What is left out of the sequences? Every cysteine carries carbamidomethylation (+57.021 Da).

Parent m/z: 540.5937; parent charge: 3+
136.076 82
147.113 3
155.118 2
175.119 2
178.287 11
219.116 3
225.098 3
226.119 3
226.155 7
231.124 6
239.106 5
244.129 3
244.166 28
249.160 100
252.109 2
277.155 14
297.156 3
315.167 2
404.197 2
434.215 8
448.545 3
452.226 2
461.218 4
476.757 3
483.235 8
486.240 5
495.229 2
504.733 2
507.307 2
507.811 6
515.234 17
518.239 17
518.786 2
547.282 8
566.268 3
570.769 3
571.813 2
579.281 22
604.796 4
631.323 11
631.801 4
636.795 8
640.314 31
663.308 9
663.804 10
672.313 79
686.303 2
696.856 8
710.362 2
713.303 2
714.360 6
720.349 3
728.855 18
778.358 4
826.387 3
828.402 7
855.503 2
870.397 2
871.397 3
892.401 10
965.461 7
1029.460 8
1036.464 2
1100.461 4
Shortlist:
1. YIADKHNM[Oxidation]LGGCPK (high, 99%)
PTMs: oxidation on M8
Mass error: -0.2 ppm
Explained intensity: 86%
Cleavages seen: 13 of 13
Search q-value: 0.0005
Taxon: Schistosoma japonicum
Measured neutral mass: 1618.759 Da
Residues whose order the peaks leave open: none
Assignments:
147.113: y1
244.166: y2
404.197: y3
461.218: y4
518.239: y5
631.323: y6
778.358: y7
892.401: y8
1029.460: y9
515.234: y9^2
579.281: y10^2
636.795: y11^2
672.313: y12^2
448.545: y12^3
728.855: y13^2
486.240: y13^3
277.155: b2
495.229: b8^2
226.155: y2-18
714.360: y7-64
828.402: y8-64
965.461: y9-64
483.235: y9-64^2
547.282: y10-64^2
570.769: y10-17^2
604.796: y11-64^2
640.314: y12-64^2
663.308: y12-18^2
663.804: y12-17^2
696.856: y13-64^2
720.349: y13-17^2
710.362: b6-18
249.160: a2
244.129: internal-DK
252.109: internal-HN
315.167: internal-ADK
452.226: internal-ADKH
136.076: immonium Y

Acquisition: The sample derives from Escherichia coli. Conditions of this sample: run type: fraction series; strain: K12; material: affinity pull-down eluate from cell lysate; genotype: SPA-tagged rpoB; treatment: anti-FLAG pull-down, bait RpoB; extract: sulfo-SDA crosslinked tryptic peptides, peptide size exclusion fraction; fraction: SEC fraction 11. The sample was digested using trypsin. The instrument used was Orbitrap Fusion Lumos.